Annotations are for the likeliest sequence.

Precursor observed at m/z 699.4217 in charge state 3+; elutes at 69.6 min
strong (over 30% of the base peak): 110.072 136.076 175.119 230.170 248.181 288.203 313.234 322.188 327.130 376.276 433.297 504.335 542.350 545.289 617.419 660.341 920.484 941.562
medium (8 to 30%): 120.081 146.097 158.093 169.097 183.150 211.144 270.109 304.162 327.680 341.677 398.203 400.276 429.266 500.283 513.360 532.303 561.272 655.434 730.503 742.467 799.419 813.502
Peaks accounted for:
376.276	y1
433.297	y2
504.335	y3
617.419	y4
730.503	y5
429.266	b2
542.350	b3
655.434	b4
742.467	b5
813.502	b6
941.562	b7
270.109	int PGD
327.130	int PGDG
230.170	tag ion
Interpretation: (tmt)-QAILSAQPGDGVLLAGK(tmt)
Match confidence: 0.99
Mods: a TMT 6/10/11-plex tag on the N-terminus and a TMT 6/10/11-plex tag on K17; Precursor mass error: +1.2 ppm; Backbone bonds with an ion: 11 of 16; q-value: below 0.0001

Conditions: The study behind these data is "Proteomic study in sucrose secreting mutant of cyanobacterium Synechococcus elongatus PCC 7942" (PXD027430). The sample derives from Synechococcus elongatus PCC 7942 = FACHB-805. Sample details: strain: PCC 7942. Proteins were digested with trypsin. Which instrument? Q Exactive HF.